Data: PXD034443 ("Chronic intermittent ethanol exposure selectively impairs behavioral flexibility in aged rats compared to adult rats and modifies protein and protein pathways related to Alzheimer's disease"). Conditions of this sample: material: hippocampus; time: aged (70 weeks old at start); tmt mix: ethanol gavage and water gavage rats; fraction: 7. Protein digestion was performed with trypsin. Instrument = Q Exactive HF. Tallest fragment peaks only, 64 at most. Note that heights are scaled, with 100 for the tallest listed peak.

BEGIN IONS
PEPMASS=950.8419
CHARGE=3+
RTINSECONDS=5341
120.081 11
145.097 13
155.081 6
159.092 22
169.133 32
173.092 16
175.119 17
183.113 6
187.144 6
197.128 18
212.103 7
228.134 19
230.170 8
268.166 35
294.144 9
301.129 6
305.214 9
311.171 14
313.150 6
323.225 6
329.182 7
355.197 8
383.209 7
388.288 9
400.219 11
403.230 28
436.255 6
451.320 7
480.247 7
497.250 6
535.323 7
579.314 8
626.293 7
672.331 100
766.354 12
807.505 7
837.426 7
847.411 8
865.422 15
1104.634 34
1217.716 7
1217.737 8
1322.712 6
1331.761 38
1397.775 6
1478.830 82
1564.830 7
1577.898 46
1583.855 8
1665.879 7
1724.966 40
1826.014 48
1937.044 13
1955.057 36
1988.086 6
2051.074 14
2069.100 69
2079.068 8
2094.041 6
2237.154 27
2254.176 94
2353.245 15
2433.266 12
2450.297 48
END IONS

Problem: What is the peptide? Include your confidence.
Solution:
1. ATLNPVWNETFVFNLK(+304.21)PGDVER (secure)

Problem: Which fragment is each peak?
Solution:
672.33 y6
1478.83 y10
2069.10 y15
1826.01 y13
1577.90 y11
1724.97 y12
1331.76 y9
1955.06 y14
268.17 b3-H2O
1104.63 y7
169.13 PV-CO internal
403.23 y3
2237.15 y16-H2O
159.09 imm. W
228.13 LN internal
197.13 PV internal
175.12 y1
173.09 b2
2051.07 y15-H2O
311.17 NPV internal
145.10 a2
1937.04 y14-H2O
400.22 b4
120.08 imm. F
305.21 whole tag
579.31 b6-NH3
383.21 PVW internal
480.25 b5-NH3
626.29 PVWNE internal
807.51 FNLK(+304.21) internal
1217.72 y8
212.10 NP internal
329.18 TLN internal
301.13 WN internal
155.08 b2-H2O
497.25 NPVW internal